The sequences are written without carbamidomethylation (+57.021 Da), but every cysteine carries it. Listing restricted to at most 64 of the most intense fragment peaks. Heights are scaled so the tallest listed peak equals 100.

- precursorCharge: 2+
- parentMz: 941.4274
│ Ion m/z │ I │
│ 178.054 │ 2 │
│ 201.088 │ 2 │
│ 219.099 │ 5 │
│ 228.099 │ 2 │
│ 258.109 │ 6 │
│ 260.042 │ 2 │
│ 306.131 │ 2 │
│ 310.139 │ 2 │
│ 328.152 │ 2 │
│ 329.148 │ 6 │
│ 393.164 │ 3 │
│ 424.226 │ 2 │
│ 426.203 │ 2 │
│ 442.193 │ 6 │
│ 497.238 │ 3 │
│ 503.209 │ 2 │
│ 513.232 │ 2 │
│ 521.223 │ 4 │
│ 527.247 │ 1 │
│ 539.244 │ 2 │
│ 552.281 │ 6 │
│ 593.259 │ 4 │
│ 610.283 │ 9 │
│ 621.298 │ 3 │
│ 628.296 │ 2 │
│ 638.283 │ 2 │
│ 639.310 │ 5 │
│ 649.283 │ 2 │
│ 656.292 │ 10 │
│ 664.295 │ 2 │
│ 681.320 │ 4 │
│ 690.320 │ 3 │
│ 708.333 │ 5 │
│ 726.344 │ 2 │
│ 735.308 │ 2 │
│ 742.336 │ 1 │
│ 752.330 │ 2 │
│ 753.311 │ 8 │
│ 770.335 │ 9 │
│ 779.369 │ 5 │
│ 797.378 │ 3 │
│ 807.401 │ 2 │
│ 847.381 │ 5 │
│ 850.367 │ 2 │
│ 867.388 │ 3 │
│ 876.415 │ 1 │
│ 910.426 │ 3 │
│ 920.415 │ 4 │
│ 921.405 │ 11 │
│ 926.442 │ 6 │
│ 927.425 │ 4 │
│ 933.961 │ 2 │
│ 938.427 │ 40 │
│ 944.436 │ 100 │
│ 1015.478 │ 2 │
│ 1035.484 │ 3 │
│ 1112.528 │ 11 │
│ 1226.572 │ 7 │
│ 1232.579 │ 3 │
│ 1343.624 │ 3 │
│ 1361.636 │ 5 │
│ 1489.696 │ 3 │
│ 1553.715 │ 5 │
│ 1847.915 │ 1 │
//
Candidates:
  AGEAPTENPAPPTQQSSAE - very strong, 99%
Theoretical neutral mass: 1880.8388 Da; Mass error: +0.8 ppm; Explained intensity: 83%; From protein: Y-box-binding protein 3 (YBX3, P16989); Protein's organism: Homo sapiens; Neutral mass: 1880.840 Da; Order not fixed by the main ion series: A1-E3, P12-T13, A18-E19
Assignments: y9 at 944.44; b10 at 938.43; y11 at 1112.53; b10-NH3 at 921.41; b7 at 656.29; b8 at 770.34; internal-PTENPA at 610.28; b8-NH3 at 753.31; y12 at 1226.57; internal-PPTQQ at 552.28; b4 at 329.15; internal-PTEN at 442.19; b3 at 258.11; b14 at 1361.64; y15 at 1553.72; internal-PPTQQS at 639.31; y2 at 219.10; y8 at 847.38; b10-H2O at 920.42; y5 at 521.22; b9 at 867.39; a10 at 910.43; y4 at 393.16; b14-H2O at 1343.62; b15 at 1489.70; b11 at 1035.48; y2-H2O at 201.09; y10 at 1015.48; b7-H2O at 638.28; internal-PTE at 328.15; y3 at 306.13; internal-PTE-H2O at 310.14; b9-NH3 at 850.37; y5-H2O at 503.21; b8-H2O at 752.33; b5 at 426.20; a7 at 628.30; y6 at 649.28; b6 at 527.25; a8 at 742.34

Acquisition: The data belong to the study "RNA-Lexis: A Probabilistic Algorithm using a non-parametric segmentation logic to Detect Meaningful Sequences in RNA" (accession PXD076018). Sample: Homo sapiens. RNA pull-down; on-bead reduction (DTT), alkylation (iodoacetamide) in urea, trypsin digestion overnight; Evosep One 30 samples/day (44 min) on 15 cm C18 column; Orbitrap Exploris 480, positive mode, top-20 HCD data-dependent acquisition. Protein cleavage by trypsin. The data come from Orbitrap Exploris 480. These are deconvoluted peaks, so an ion of higher charge, the precursor included, can appear at its 1+ m/z.